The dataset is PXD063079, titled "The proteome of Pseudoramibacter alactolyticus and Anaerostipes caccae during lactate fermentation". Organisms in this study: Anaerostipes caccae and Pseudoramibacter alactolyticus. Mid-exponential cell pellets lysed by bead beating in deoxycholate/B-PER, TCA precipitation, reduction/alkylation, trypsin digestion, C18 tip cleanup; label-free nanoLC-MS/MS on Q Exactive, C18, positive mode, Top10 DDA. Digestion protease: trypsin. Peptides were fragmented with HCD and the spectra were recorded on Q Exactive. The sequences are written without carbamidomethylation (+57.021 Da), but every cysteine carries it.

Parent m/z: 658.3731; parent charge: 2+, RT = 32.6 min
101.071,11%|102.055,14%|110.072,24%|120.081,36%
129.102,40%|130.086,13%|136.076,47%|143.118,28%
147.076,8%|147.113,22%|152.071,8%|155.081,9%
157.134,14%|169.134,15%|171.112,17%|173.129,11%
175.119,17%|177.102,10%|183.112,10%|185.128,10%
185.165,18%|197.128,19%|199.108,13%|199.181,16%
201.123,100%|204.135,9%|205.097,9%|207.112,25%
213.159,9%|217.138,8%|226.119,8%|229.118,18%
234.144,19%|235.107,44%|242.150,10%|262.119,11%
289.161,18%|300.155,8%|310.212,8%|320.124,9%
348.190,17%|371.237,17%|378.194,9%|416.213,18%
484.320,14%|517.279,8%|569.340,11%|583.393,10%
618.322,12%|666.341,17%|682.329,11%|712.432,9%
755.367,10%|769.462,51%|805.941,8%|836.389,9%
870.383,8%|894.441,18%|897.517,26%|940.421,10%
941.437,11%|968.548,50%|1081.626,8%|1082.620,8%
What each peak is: 769.46 -> y_7+; 968.55 -> y_9+; 136.08 -> imm. Y; 235.11 -> b_2+; 897.52 -> y_8+; 207.11 -> a_2+; 175.12 -> y_1+; 348.19 -> b_3+; 371.24 -> y_3+; 484.32 -> y_4+; 102.06 -> imm. E; 101.07 -> imm. Q; 583.39 -> y_5+; 712.43 -> y_6+; 1082.62 -> y_10+ M+1; 310.21 -> VLP internal; 1081.63 -> y_10+
First choice: AYIAQGEVLPVR
Confidence: near certain, 99%
Monoisotopic mass: 1314.7296 Da; Precursor mass error: +1.6 ppm; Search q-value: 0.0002; Species: Anaerostipes caccae; Precursor neutral mass: 1314.732 Da